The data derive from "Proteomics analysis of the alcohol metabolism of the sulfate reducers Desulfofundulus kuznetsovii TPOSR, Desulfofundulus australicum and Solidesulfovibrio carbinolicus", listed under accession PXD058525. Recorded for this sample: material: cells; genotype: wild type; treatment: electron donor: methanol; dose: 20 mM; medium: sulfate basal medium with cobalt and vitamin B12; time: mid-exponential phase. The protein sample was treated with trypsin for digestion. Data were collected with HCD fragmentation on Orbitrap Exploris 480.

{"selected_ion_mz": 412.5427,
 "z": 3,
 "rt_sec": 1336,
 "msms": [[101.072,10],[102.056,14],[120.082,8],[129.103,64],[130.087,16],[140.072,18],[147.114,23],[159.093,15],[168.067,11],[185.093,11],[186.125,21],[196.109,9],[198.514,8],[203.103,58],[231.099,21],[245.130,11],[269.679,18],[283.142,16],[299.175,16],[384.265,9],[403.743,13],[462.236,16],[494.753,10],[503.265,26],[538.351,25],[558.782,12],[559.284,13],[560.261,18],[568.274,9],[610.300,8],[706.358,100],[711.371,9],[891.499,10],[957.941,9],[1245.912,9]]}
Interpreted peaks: {"102.06": "Imm-E", "120.08": "Imm-F", "129.10": "y1-H2O", "130.09": "y1-NH3", "147.11": "y1", "159.09": "Imm-W", "186.13": "internal GK", "203.10": "a2", "231.10": "b2", "245.13": "internal PF", "462.24": "y3", "494.75": "y8-NH3(2+)", "503.27": "y8(2+)", "558.78": "y9-H2O(2+)", "559.28": "y9-H2O(2+) iso1", "706.36": "y5"}
Assignment: TENGKPFWEK
Confidence: highly likely
Modifications: none | Molecular formula: C57H82N14O17 | Calculated mass: 1234.5982 Da | Explained intensity: 64% | Bond coverage: 4 of 9 | Neutral mass: 1234.606 Da | Order taken from the database: T1-E2, N3-K5, P6-F7, W8-E9